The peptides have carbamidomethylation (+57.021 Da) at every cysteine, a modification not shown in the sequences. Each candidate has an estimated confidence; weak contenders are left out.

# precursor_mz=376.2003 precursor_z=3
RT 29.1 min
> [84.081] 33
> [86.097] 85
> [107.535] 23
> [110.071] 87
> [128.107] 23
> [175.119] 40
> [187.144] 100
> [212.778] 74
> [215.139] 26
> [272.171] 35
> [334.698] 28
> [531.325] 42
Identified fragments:
mz,ion
86.10,imm(L/I)
110.07,imm(H)
175.12,y1
187.14,a2
215.14,b2
334.70,y6²⁺
531.33,y5
Suggested sequence: TLEDHGLVSR (fairly high, 90%)
Mods: none | Chemical formula: C47H79N15O17 | Calculated mass: 1125.5778 Da | Precursor error: +1.1 ppm | Share of listed intensity explained: 68% | Bonds covered: 4 of 9 | Observed mass: 1125.579 Da

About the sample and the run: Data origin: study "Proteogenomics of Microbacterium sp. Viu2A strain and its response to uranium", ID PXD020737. The sample was taken from Microbacterium sp. Sample details: strain: Viu2A. Enzymatic digestion was performed using trypsin. Mass spectrometer used: Q Exactive HF.